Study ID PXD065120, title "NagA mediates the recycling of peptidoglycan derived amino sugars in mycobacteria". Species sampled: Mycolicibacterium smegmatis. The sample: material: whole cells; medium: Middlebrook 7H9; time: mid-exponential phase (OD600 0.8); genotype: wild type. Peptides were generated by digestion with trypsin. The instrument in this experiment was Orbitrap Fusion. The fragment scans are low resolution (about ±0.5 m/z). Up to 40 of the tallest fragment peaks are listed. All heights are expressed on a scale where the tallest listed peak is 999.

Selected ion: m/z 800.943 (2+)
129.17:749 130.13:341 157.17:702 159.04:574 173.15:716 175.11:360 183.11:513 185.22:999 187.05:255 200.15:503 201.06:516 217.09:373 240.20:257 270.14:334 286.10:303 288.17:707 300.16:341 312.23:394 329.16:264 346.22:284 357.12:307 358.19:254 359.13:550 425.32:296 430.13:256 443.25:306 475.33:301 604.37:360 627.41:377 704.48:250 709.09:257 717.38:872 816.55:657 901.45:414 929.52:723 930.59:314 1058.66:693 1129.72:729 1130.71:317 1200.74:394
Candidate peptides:
- IATDAAELVLEEAKK	very high, 99%
From protein: 2-isopropylmalate synthase (leuA, I7GGA0) | Location: 189-203 | Species: Mycolicibacterium smegmatis | Precursor neutral mass: 1599.871 Da | Order not fixed by the main ion series: I1-A2, A13-K15
Fragment assignments:
129.17 749 y1-H2O
130.13 341 ?
157.17 702 a2
159.04 574 ?
173.15 716 ?
175.11 360 ?
183.11 513 ?
185.22 999 b2
187.05 255 ?
200.15 503 ?
201.06 516 ?
217.09 373 ?
240.20 257 ?
270.14 334 ?
286.10 303 b3
288.17 707 ?
300.16 341 ?
312.23 394 ?
329.16 264 y3-NH3
346.22 284 y3
357.12 307 ?
358.19 254 ?
359.13 550 ?
425.32 296 ?
430.13 256 ?
443.25 306 ?
475.33 301 y4
604.37 360 y5
627.41 377 ?
704.48 250 ?
709.09 257 y13++
717.38 872 y6
816.55 657 y7
901.45 414 ?
929.52 723 y8
930.59 314 y8 isotope
1058.66 693 y9
1129.72 729 y10
1130.71 317 y10 isotope
1200.74 394 y11